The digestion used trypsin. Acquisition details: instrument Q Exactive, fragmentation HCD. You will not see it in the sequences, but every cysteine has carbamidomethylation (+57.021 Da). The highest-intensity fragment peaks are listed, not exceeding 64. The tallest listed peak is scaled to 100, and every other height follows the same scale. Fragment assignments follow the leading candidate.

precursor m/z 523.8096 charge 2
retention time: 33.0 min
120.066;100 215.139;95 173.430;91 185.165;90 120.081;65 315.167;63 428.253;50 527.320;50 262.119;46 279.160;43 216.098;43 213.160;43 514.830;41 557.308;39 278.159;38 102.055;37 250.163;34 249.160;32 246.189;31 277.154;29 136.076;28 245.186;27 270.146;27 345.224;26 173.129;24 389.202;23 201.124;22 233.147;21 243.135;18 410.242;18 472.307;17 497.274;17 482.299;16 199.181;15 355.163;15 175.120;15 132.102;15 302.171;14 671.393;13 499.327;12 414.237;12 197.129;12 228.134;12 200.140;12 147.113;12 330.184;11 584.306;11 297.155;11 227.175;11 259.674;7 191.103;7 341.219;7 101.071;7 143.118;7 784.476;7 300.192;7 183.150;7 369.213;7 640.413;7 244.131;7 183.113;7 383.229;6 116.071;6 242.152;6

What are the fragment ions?
imm Q (101.071), y1-H2O+ (102.055), y1+ (120.066), a2+ (185.165), b2+ (213.160), y2-H2O+ (215.139), y2+ (233.147), internal VSQ-H2O (297.155), b3+ (300.192), y3-H2O+ (302.171), internal VSQ (315.167), internal QVI (341.219), y4-H2O+ (389.202), b4-H2O+ (410.242), internal VSQV (414.237), b4+ (428.253), a5+ (499.327), b5+ (527.320), b6+ (640.413)

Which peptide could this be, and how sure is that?
LVSQVISSLT 99%

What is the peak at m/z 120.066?
The ion y1+ accounts for m/z 120.066: the last residue (T), charge 1+.

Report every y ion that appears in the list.
y1 and y2.

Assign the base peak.
The signal at m/z 120.066 corresponds to y1+, namely the last residue (T), charge 1+.

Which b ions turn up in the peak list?
b2, b3, b4, b5 and b6.